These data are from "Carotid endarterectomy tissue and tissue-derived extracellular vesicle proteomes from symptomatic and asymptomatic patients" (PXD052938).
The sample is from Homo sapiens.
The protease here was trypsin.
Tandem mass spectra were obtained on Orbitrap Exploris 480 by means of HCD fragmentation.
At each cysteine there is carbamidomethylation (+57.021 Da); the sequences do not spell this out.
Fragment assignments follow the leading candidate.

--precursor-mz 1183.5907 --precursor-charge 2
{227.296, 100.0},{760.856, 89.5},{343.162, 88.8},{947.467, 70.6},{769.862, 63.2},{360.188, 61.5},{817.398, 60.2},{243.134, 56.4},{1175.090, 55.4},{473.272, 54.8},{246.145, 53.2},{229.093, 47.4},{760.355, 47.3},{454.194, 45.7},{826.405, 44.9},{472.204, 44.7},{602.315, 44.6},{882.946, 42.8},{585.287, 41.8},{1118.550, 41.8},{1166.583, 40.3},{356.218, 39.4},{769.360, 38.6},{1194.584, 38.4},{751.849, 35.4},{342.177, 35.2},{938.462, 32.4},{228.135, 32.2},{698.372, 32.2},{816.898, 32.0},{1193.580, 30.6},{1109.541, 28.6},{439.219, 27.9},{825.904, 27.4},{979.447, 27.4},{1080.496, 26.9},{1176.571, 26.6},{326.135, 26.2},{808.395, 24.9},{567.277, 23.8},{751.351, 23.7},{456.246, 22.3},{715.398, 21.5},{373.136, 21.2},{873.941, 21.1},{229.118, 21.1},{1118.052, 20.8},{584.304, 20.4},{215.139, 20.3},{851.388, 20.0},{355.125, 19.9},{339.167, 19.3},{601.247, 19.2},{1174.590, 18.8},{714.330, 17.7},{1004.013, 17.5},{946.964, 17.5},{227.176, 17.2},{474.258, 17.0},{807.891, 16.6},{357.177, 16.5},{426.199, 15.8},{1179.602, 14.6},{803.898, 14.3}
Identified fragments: int. TL (215.139); int. LL (227.176); y2-H2O (228.135); int. NN (229.093); y2-NH3 (229.118); int. EI (243.134); y2 (246.145); int. ELN-H2O (339.167); y3-H2O (342.177); y3-NH3 (343.162); b3-H2O (355.125); int. LLE (356.218); int. ELN (357.177); y3 (360.188); b3 (373.136); b4-H2O (454.194); y4-NH3 (456.246); b4 (472.204); y4 (473.272); y5-H2O (584.304); y5-NH3 (585.287); b5 (601.247); y5 (602.315); y6-NH3 (698.372); b6 (714.330); y6 (715.398); b7 (851.388); b16++ (947.467); b8 (979.447); b9 (1080.496); b19++ (1118.052); b19++ iso1 (1118.550); precursor-H2O++ (1174.590); b10 (1193.580); b10 iso1 (1194.584)
Best hit: EENVEIHQTLDQ[Deamidated]TLLELNNL
Posterior probability: 85%
Chemical formula: C101H164N26O39
Share of listed intensity explained: 54%
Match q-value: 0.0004
Measured neutral mass: 2365.167 Da
Order not fixed by the main ion series: E1-N3, D11-L14